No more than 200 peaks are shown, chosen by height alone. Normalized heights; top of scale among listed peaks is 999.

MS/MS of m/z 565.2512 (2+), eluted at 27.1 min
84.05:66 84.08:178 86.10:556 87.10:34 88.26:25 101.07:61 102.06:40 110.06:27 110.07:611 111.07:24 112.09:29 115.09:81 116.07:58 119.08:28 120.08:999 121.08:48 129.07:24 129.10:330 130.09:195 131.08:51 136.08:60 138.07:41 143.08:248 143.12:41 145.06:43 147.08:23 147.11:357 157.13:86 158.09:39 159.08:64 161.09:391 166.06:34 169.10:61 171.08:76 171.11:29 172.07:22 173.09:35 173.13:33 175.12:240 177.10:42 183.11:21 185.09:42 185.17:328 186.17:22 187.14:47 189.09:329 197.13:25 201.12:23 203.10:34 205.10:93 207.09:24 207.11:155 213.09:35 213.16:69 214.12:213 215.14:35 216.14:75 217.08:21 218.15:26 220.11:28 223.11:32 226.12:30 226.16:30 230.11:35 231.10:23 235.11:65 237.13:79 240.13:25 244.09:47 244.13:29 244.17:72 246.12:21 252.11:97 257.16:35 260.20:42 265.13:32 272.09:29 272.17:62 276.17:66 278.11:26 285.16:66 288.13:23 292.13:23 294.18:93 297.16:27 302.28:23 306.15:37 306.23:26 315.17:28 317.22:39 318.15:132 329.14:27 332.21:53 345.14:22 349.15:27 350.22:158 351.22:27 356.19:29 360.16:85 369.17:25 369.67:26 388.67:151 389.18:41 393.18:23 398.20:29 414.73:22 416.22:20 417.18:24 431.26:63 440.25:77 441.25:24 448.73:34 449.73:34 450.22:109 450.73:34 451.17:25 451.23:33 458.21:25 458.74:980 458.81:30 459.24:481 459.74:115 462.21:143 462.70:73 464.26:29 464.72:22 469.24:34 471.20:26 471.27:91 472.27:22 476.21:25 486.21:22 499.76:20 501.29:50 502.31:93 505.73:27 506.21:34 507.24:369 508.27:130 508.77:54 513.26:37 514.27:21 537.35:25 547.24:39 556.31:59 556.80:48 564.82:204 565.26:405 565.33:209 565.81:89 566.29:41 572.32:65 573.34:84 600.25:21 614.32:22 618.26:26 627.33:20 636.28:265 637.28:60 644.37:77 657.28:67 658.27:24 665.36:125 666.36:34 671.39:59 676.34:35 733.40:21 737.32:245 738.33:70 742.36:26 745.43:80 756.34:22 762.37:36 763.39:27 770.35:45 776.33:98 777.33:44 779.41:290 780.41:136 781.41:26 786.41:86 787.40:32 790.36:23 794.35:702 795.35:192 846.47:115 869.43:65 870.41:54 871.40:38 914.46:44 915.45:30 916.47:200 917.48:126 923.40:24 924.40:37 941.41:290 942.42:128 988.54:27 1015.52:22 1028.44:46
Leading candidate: TSFGTEGC[+71.0371]TR
ID confidence: 90%
Lower-ranked matches: none
Mods: propionamide on C8
Calculated mass: 1128.4870 Da
Error: +0.8 ppm
Explained intensity: 32%
Protein match: Uncharacterized protein (Esi_0082_0016, D8LTG8)
Residues: 52-61
Taxon: Ectocarpus siliculosus
Observed mass: 1128.488 Da
Stretches of unproven order: none
Identified fragments:
84.05 imm E-H2O
102.06 imm E
112.09 imm R-NH3
120.08 imm F
121.08 imm F iso1
158.09 y1-NH3
161.09 a2
171.08 b2-H2O
175.12 y1
189.09 b2
276.17 y2
292.13 internal SFG
306.15 internal FGT
318.15 b3-H2O
345.14 internal GTEG
360.16 y6-H2O++
369.17 y6++
388.67 y7-H2O++
389.18 y7-H2O++ iso1
393.18 b4
450.22 y3
462.21 y8-H2O++
462.70 y8-H2O++ iso1
476.21 b5-H2O
505.73 y9-H2O++
506.21 y9-NH3++
507.24 y4
618.26 y5-H2O
636.28 y5
637.28 y5 iso1
737.32 y6
738.33 y6 iso1
776.33 y7-H2O
777.33 y7-H2O iso1
794.35 y7
795.35 y7 iso1
923.40 y8-H2O
924.40 y8-NH3
941.41 y8
942.42 y8 iso1
1028.44 y9

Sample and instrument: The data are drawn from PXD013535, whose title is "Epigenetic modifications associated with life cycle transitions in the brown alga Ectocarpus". The sample material stems from Ectocarpus siliculosus. Experimental condition: strain: Ec32; material: histones from isolated nuclei; extract: acid-extracted histones, SDS-PAGE gel band, protease digest. Protein digestion was performed with trypsin. Spectra were acquired by HCD fragmentation; the instrument was Q Exactive HF-X.